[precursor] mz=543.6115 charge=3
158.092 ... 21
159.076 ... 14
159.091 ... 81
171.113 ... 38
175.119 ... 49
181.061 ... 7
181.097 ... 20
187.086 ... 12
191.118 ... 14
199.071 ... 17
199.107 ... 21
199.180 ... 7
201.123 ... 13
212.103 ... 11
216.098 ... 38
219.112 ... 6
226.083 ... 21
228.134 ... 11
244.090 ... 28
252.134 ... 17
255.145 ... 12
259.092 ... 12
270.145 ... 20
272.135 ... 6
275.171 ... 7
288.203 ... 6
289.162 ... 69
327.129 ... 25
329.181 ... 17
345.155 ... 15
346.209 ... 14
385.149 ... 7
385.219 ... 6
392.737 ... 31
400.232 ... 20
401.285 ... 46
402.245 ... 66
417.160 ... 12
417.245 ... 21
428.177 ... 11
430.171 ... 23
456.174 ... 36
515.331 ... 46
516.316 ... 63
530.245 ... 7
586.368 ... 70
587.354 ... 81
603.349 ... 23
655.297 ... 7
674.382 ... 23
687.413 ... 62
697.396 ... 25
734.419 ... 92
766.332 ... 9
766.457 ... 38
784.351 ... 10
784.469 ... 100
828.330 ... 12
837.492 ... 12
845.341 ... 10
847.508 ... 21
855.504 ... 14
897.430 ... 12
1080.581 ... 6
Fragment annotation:
y1-NH3+	158.09
internal TG	159.08
Imm-W	159.09
internal LG	171.11
y1+	175.12
internal PT-H2O	181.10
internal PT	199.11
a2+	216.10
b2-H2O+	226.08
b2+	244.09
internal APT-H2O	252.13
internal APT	270.15
y3-NH3+	272.14
y3+	289.16
internal WTG	345.16
y4-NH3+	385.22
y8++	392.74
y4+	402.25
b3+	430.17
y5+	515.33
y6+	586.37
y7+	687.41
y8-H2O+	766.46
y8+	784.47
b7-NH3+	828.33
y9-H2O+	837.49
y9+	855.50
Best match: NEWTGWAPTALLGGR (almost certain, 99%)
PTMs: none
Molecular formula: C74H109N21O21
Precursor mass error: +1.2 ppm
Explained intensity: 56%
Organism: Ruegeria pomeroyi
Precursor neutral mass: 1627.813 Da
Likely also present: AGVTPNDEIFADILR [z=3] - b3+ 228.13, y2+ 288.20, b4+ 329.18, y3+ 401.29, y4+ 516.32, y5+ 587.35, y6+ 734.42, b8+ 784.35, y7+ 847.51, b9+ 897.43

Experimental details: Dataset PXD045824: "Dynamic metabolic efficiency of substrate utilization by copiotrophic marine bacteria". The study's record names Alteromonas macleodii and Ruegeria pomeroyi DSS-3. The sample: strain: DSS-3; material: cells; medium: acetate. Enzyme used for proteolysis: trypsin. Mass spectrometer: Orbitrap Fusion.